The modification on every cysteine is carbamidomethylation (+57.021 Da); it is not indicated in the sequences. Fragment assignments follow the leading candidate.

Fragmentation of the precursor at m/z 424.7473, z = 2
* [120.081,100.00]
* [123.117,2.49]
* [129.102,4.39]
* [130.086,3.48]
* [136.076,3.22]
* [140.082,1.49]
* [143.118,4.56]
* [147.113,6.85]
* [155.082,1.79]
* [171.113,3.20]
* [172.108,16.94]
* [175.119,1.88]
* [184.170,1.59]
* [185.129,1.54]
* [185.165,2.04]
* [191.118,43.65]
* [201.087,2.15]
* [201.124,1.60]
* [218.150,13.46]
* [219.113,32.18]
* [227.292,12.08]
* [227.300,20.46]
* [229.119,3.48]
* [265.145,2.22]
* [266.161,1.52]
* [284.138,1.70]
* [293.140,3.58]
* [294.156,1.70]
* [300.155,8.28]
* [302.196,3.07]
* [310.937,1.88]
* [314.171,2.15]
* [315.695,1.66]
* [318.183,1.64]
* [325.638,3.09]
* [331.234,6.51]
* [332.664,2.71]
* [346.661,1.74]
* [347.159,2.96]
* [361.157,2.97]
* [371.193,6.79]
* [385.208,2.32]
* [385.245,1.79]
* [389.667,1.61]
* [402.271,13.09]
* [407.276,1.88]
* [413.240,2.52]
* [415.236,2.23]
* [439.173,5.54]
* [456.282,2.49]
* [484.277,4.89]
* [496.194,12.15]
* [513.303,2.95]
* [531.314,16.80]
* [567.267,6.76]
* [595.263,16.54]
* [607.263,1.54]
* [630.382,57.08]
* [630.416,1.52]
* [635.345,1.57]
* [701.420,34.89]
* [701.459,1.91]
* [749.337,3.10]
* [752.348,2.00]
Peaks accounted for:
| m/z | ion |
|---|---|
| 147.113 | y1 |
| 218.150 | y2 |
| 331.234 | y3 |
| 402.271 | y4 |
| 531.314 | y5 |
| 266.161 | y5²⁺ |
| 630.382 | y6 |
| 315.695 | y6²⁺ |
| 701.420 | y7 |
| 219.113 | b2 |
| 318.183 | b3 |
| 129.102 | y1-H2O |
| 130.086 | y1-NH3 |
| 201.124 | y2-NH3 |
| 385.245 | y4-NH3 |
| 513.303 | y5-H2O |
| 191.118 | a2 |
| 143.118 | internal AV-CO |
| 171.113 | internal AV |
| 185.129 | internal AL |
| 201.087 | internal EA |
| 229.119 | internal VE |
| 300.155 | internal AVE |
| 314.171 | internal EAL |
| 371.193 | internal AVEA |
| 385.208 | internal EALA |
| 413.240 | internal VEAL |
| 120.081 | immonium F |
Assignment: FAVEALAK
How sure: near certain, 99%
Mods: none
Elemental formula: C40H65N9O11
Mass error: -0.4 ppm
Share of listed intensity explained: 71%
Bond coverage: 7 of 7
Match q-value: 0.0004
Precursor neutral mass: 847.480 Da
Stretches of unproven order: none

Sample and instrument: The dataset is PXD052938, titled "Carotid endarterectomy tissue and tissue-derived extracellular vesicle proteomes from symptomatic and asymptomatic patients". Sample: Homo sapiens. Protein cleavage by trypsin. MS/MS on Orbitrap Exploris 480, fragmentation by HCD.